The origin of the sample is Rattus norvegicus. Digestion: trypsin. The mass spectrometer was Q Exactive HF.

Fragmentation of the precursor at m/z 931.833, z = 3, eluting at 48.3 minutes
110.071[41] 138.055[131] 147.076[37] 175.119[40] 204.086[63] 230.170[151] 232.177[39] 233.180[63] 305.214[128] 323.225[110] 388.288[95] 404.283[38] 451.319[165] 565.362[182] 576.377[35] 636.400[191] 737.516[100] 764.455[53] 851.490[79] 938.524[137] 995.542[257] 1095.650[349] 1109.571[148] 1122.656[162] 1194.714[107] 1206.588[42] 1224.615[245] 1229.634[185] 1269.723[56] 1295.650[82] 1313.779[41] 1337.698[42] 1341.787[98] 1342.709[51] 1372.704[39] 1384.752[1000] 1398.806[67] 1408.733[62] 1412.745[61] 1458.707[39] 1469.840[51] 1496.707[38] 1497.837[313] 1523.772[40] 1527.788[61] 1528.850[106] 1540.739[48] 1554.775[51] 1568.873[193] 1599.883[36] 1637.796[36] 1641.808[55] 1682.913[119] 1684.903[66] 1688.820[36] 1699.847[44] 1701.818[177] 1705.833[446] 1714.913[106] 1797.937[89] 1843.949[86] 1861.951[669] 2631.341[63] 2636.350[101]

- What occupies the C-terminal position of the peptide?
  K, lysine.

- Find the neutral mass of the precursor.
  Taking the proton mass 1.00728 off the m/z and then multiplying by 3 gives 2792.477 Da.

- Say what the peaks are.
  305.214 -> intact tag | 451.319 -> y1 | 565.362 -> y2 | 636.400 -> y3 | 737.516 -> b1 | 764.455 -> y4 | 851.490 -> y5 | 938.524 -> y6 | 995.542 -> y7 | 1224.615 -> y9 | 1295.650 -> y10 | 1408.733 -> y11 | 1523.772 -> y12 | 1684.903 -> b9

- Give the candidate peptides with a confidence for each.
  * [+304.2071]-K[+304.2071]QEEFDIAN[+0.9840]NGSSQANK[+304.2071]: fairly high, 95%
* [+304.2071]-K[+304.2071]QEEFDIANN[+0.9840]GSSQANK[+304.2071]: very low, 5%
The peaks do not settle the modification site.

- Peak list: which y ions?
  y1, y2, y3, y4, y5, y6, y7, y9, y10, y11 and y12.

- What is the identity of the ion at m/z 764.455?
  The peak at m/z 764.455 belongs to y4, i.e. the last 4 residues (QANK), charge 1+.

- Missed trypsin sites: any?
  Missed cleavages: 1; C-terminal to K1.